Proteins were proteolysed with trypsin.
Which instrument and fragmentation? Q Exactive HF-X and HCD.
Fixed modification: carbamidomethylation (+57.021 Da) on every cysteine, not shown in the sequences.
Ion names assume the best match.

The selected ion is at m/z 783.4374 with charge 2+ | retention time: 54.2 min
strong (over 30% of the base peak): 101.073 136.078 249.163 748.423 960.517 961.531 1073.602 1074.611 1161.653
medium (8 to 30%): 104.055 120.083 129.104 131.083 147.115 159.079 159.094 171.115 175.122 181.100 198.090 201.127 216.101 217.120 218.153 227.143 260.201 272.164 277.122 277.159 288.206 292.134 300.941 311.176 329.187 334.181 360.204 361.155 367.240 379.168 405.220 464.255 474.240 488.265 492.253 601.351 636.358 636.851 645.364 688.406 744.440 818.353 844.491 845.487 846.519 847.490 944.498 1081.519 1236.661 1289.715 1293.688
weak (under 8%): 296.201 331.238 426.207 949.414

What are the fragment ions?
y1 +R at 175.122, y3 +GQ at 360.204, y4 +Q at 488.265, y5 +L at 601.351, y6 +F at 748.423, y7 +V at 847.490, y8 +N at 961.531, y10 +SI at 1161.653, y11 +Q at 1289.715, y11^2 at 645.364, b2 +LY at 277.159, b3 +Q at 405.220, b4 +S at 492.253, y11-18^2 at 636.358, y11-17^2 at 636.851, b4-18 at 474.240, a2 at 249.163, a4 at 464.255, int. QS-18 at 198.090, int. SI at 201.127, int. QS at 216.101, int. YQ at 292.134, int. YQS-18 at 361.155, int. YQS at 379.168, Q immonium at 101.073, F immonium at 120.083, Y immonium at 136.078

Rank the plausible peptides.
LYQSINVFLQGQR
How sure: secure
Looks chimeric with: SALGYIDTVNEAIAK/2 at m/z 782.93, with y1 at 147.115, b2 at 159.079, y2 at 218.153, b3 at 272.164, b4 at 329.187, y3 at 331.238, y7 at 744.440, y8 at 845.487, y9 at 960.517, y10 at 1073.602, y11 at 1236.661, y12 at 1293.688